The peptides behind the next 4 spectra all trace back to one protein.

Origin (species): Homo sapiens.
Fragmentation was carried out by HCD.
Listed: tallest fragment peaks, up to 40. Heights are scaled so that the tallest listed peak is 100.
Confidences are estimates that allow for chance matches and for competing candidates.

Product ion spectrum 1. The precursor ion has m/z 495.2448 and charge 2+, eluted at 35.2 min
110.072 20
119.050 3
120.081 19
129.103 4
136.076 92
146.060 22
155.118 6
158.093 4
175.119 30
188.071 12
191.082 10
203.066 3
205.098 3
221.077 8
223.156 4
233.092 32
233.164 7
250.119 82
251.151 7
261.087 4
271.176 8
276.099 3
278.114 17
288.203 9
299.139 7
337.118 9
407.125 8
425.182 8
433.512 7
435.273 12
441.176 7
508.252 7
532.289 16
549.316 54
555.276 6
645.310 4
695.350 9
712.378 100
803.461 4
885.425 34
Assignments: 175.119 is y1 +R, 288.203 is y2 +L, 435.273 is y3 +F, 549.316 is y4 +N, 712.378 is y5 +Y, 278.114 is b2 +NY, 441.176 is b3 +Y, 158.093 is y1-NH3, 271.176 is y2-NH3, 532.289 is y4-NH3, 695.350 is y5-NH3, 261.087 is b2-NH3, 250.119 is a2, 425.182 is YNF internal, 120.081 is immonium F, 136.076 is immonium Y
Interpretation: NYYNFLR
Confidence in the match: 99%

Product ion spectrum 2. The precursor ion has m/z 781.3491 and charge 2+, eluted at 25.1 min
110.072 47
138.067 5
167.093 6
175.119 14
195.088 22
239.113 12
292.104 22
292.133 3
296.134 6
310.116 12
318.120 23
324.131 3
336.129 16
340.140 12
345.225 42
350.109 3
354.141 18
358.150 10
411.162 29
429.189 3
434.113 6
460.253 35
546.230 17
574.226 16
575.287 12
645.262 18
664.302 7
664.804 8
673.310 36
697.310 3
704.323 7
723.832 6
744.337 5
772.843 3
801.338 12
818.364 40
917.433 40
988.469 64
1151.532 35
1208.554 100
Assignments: 175.119 is y1 +R, 345.225 is y3 +VA, 460.253 is y4 +D, 704.323 is y6 +ED, 818.364 is y7 +N, 917.433 is y8 +V, 988.469 is y9 +A, 1151.532 is y10 +Y, 1208.554 is y11 +G, 673.310 is y12 2+ +H, 723.832 is y13 2+ +T, 354.141 is b3 +DTH, 411.162 is b4 +G, 574.226 is b5 +Y, 645.262 is b6 +A, 744.337 is b7 +V, 801.338 is y7-NH3, 664.302 is y12-H2O 2+, 336.129 is b3-H2O, 546.230 is a5, 167.093 is HG-CO internal, 195.088 is HG internal, 239.113 is TH internal, 296.134 is THG internal, 358.150 is HGY internal, 429.189 is HGYA internal, 110.072 is immonium H, 664.804 is y12-H2O 2+ iso1
Interpretation: DTHGYAVNEDDVAR
Confidence in the match: 99%

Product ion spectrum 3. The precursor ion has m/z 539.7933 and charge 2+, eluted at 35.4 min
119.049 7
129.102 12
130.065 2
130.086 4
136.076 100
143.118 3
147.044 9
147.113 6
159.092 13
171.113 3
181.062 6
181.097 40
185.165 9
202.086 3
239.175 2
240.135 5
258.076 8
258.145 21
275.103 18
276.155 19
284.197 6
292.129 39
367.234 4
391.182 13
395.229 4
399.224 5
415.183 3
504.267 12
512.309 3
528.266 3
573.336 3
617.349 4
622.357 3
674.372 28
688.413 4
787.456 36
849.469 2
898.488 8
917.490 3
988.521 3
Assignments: 147.113 is y1 +K, 276.155 is y2 +E, 391.182 is y3 +D, 504.267 is y4 +L, 617.349 is y5 +L, 674.372 is y6 +G, 787.456 is y7 +I, 292.129 is b2 +YQ, 129.102 is y1-H2O, 130.086 is y1-NH3, 258.145 is y2-H2O, 898.488 is y8-NH3, 275.103 is b2-NH3, 143.118 is IG-CO internal, 171.113 is IG internal, 284.197 is IGL internal, 399.224 is GLLD internal, 136.076 is immonium Y
Interpretation: YQIGLLDEK
Confidence in the match: 99%

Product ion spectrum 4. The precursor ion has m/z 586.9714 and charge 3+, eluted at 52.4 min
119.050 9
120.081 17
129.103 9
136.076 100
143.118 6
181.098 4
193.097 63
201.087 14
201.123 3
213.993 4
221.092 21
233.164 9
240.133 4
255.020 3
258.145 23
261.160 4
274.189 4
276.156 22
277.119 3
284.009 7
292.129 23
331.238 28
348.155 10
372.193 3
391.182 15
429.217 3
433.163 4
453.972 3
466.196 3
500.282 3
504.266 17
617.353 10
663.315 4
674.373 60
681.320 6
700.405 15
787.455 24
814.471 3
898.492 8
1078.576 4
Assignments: 276.156 is y2 +EK, 391.182 is y3 +D, 504.266 is y4 +L, 617.353 is y5 +L, 674.373 is y6 +G, 787.455 is y7 +I, 1078.576 is y9 +YQ, 221.092 is b2 +GY, 292.129 is b3 +A, 681.320 is b6 +EFL, 129.103 is y1-H2O, 258.145 is y2-H2O, 898.492 is y8-NH3, 663.315 is b6-H2O, 193.097 is a2, 201.087 is AE internal, 233.164 is FL-CO internal, 261.160 is FL internal, 277.119 is EF internal, 348.155 is AEF internal, 120.081 is immonium F, 136.076 is immonium Y
Interpretation: GYAEFLYQIGLLDEK
Confidence in the match: 99%

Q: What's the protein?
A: Probable serine carboxypeptidase CPVL (CPVL, Q9H3G5).

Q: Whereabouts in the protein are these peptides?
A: DTHGYAVNEDDVAR (164-177), GYAEFLYQIGLLDEK (248-262), YQIGLLDEK (254-262), NYYNFLR (313-319).

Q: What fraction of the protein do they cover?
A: 8% of the sequence (36 out of 476 residues).